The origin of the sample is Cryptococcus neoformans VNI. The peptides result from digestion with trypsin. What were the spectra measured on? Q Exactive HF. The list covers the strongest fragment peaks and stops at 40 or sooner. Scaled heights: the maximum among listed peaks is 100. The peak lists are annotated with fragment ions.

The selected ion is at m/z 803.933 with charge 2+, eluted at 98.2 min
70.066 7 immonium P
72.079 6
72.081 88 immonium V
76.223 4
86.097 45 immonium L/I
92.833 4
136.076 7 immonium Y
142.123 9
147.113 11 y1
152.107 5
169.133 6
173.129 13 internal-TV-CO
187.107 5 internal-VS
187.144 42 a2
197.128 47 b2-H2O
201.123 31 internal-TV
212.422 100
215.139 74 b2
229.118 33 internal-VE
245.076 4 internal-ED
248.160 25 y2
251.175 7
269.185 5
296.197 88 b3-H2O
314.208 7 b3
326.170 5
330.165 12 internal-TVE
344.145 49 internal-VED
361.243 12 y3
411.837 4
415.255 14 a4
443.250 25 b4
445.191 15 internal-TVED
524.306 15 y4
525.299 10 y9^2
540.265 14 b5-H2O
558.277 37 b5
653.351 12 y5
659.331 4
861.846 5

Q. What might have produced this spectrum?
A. LTVEDPVSIEYITK, 0.99

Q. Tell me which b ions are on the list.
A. b2, b3, b4 and b5.

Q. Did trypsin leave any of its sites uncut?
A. There are none.

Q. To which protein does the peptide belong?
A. Proteasome subunit alpha type (CNAG_01035, J9VKW0), residues 98 to 111.

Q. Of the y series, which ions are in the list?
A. y1, y2, y3, y4, y5 and y9.